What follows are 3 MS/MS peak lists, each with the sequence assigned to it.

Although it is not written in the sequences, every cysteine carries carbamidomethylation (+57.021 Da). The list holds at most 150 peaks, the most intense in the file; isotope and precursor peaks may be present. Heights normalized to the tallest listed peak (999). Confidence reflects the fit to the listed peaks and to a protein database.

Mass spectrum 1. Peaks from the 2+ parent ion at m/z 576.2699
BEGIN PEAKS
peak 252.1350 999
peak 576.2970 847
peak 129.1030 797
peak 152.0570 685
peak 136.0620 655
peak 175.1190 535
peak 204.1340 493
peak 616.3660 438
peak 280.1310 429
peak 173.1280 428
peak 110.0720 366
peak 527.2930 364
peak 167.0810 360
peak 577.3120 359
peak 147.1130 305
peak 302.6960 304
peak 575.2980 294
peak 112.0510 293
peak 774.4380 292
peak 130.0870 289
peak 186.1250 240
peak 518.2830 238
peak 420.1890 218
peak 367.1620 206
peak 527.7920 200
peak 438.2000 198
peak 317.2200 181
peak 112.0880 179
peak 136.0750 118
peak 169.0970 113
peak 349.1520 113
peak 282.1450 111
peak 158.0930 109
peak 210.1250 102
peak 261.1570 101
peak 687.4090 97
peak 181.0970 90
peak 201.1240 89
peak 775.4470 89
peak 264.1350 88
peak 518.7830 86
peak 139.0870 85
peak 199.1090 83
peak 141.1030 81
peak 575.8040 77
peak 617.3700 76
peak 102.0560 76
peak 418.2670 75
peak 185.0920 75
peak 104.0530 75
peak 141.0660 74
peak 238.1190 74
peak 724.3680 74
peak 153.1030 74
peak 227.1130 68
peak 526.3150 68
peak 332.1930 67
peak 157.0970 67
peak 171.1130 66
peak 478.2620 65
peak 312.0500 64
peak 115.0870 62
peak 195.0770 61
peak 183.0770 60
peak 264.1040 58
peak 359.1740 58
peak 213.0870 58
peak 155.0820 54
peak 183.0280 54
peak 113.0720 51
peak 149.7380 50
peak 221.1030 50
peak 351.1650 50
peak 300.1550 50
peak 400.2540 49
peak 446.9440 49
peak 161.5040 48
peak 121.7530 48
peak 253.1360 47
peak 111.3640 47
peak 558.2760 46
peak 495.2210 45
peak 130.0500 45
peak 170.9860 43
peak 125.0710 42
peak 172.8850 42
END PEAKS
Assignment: (+42.01)-AS(+79.97)PSAPTTLGK
Conf.: 99%
Theoretical neutral mass: 1150.5271 Da; Precursor mass error: -1.6 ppm; Bond coverage: 7 of 10; Observed mass: 1150.525 Da
Ion assignments: 129.1030 -> y1-H2O, 130.0870 -> y1-NH3, 147.1130 -> y1, 183.0770 -> b2-H3PO4, 186.1250 -> y2-H2O, 204.1340 -> y2, 280.1310 -> b3-H3PO4, 282.1450 -> internal PTT-H2O, 300.1550 -> internal PTT, 317.2200 -> y3, 367.1620 -> b4-H3PO4, 400.2540 -> y4-H2O, 418.2670 -> y4, 438.2000 -> b5-H3PO4, 527.2930 -> p-H3PO4 2+, 527.7920 -> p-H3PO4 2+ isotope, 616.3660 -> y6, 617.3700 -> y6 isotope, 687.4090 -> y7, 774.4380 -> y8, 775.4470 -> y8 isotope

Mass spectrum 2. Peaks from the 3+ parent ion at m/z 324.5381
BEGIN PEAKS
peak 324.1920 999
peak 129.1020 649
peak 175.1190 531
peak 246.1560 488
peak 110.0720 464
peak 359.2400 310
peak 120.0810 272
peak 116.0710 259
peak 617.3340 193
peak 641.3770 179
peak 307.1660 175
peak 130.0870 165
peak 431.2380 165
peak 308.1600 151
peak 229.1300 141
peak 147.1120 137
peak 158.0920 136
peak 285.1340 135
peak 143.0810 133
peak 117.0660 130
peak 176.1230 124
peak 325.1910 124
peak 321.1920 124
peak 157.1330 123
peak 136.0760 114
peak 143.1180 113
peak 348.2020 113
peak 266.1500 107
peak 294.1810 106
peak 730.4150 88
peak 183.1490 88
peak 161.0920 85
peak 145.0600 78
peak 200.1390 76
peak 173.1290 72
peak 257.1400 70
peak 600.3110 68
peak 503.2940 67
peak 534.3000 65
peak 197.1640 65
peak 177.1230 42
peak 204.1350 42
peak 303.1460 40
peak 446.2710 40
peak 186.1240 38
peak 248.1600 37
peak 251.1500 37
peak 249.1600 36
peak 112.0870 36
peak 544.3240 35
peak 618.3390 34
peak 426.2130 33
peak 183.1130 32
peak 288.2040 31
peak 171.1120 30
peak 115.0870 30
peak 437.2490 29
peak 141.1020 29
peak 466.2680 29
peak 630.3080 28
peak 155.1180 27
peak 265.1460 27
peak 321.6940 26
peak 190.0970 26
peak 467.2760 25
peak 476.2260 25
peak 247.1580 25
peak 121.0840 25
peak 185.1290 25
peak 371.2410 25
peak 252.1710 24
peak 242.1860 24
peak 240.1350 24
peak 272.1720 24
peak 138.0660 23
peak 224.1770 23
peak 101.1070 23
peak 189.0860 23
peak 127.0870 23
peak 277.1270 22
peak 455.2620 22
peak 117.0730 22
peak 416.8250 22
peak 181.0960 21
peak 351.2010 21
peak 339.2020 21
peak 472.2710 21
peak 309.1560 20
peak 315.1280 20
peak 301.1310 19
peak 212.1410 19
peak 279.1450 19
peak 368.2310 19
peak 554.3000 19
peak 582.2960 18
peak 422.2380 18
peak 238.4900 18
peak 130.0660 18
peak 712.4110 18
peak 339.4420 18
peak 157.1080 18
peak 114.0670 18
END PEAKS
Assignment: LKINGSLAR
Conf.: 99%
Theoretical neutral mass: 970.5924 Da; Precursor mass error: +0.1 ppm; Bond coverage: 7 of 8; Observed mass: 970.592 Da
Ion assignments: 101.1070 -> K immonium, 112.0870 -> R-NH3 immonium, 157.1080 -> y1-H2O, 158.0920 -> y1-NH3, 175.1190 -> y1, 176.1230 -> y1 isotope, 224.1770 -> b2-H2O, 229.1300 -> y2-NH3, 242.1860 -> b2, 246.1560 -> y2, 247.1580 -> y2 isotope, 359.2400 -> y3, 446.2710 -> y4, 503.2940 -> y5, 600.3110 -> y6-NH3, 617.3340 -> y6, 618.3390 -> y6 isotope, 712.4110 -> y7-H2O, 730.4150 -> y7

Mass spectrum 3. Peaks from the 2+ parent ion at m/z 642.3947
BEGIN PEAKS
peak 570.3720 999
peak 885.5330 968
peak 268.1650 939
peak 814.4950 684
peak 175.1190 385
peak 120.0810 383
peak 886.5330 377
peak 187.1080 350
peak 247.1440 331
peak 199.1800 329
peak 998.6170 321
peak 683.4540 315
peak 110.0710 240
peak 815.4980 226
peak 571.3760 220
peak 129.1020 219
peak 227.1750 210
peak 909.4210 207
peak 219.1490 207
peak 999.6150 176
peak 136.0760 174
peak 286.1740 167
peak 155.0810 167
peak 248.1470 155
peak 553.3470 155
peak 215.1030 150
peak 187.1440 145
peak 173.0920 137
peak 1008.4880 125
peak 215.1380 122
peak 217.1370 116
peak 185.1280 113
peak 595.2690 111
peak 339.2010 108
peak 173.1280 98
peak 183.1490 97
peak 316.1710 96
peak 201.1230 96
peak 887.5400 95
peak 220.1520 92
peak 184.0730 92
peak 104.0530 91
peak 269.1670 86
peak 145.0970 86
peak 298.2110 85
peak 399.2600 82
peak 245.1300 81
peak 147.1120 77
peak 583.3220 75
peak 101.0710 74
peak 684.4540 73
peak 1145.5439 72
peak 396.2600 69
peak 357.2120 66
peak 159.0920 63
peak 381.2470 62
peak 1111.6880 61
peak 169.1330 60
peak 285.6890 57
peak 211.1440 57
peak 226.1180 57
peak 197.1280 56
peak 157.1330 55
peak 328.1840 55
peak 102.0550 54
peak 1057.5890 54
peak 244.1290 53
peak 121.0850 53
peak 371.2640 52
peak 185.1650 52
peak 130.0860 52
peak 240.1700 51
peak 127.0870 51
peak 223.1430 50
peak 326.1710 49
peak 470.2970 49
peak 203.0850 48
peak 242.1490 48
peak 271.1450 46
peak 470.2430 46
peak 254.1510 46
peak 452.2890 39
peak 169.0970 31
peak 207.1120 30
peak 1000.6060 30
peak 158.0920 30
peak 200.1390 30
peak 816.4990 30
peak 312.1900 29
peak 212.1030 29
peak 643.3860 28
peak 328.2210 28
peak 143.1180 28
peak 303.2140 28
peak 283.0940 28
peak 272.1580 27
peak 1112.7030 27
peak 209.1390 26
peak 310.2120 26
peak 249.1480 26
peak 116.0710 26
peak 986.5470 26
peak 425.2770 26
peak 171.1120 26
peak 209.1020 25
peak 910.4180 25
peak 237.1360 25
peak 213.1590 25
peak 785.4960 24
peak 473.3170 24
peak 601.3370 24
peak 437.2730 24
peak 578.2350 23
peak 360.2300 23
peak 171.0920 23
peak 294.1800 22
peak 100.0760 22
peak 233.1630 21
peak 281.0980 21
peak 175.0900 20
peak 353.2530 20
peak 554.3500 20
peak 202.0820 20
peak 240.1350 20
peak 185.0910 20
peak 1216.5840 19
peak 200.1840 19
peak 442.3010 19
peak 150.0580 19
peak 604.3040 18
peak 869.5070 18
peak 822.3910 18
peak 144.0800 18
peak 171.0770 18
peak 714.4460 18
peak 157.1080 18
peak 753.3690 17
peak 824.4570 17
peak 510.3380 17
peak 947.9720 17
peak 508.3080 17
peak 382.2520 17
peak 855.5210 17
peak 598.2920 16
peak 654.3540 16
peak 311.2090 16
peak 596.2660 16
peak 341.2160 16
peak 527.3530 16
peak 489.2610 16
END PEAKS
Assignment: ATLLAMIPGLKR
Conf.: 99%
Theoretical neutral mass: 1282.7795 Da; Precursor mass error: -3.6 ppm; Bond coverage: 9 of 11; Observed mass: 1282.775 Da
Ion assignments: 104.0530 -> M immonium, 143.1180 -> internal GL-CO, 145.0970 -> a2, 155.0810 -> b2-H2O, 157.1080 -> y1-H2O, 157.1330 -> internal LA-CO, 158.0920 -> y1-NH3, 171.1120 -> internal GL, 173.0920 -> b2, 175.0900 -> internal AM-CO, 175.1190 -> y1, 183.1490 -> internal IP-CO, 185.1280 -> internal LA, 187.1440 -> internal TL-CO, 197.1280 -> internal TL-H2O, 199.1800 -> internal LL-CO, 200.1840 -> internal LL-CO isotope, 203.0850 -> internal AM, 211.1440 -> internal IP, 215.1380 -> internal TL, 217.1370 -> internal MI-CO, 227.1750 -> internal LL, 245.1300 -> internal MI, 268.1650 -> b3-H2O, 269.1670 -> b3-H2O isotope, 286.1740 -> b3, 298.2110 -> internal LLA, 303.2140 -> y2, 310.2120 -> internal TLL-H2O, 316.1710 -> internal LAM, 328.2210 -> internal TLL, 371.2640 -> a4, 381.2470 -> b4-H2O, 382.2520 -> b4-H2O isotope, 396.2600 -> internal PGLK, 399.2600 -> b4, 442.3010 -> a5, 452.2890 -> b5-H2O, 470.2970 -> b5, 473.3170 -> y4, 553.3470 -> y5-NH3, 554.3500 -> y5-NH3 isotope, 570.3720 -> y5, 571.3760 -> y5 isotope, 583.3220 -> b6-H2O, 601.3370 -> b6, 683.4540 -> y6, 684.4540 -> y6 isotope, 814.4950 -> y7, 815.4980 -> y7 isotope, 816.4990 -> y7 2nd isotope, 885.5330 -> y8, 886.5330 -> y8 isotope, 887.5400 -> y8 2nd isotope, 998.6170 -> y9, 999.6150 -> y9 isotope

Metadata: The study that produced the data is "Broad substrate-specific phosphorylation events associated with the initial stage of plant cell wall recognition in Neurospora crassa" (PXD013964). Taxon: Neurospora crassa. Proteolysis was carried out with trypsin. The mass spectrometer was Q Exactive.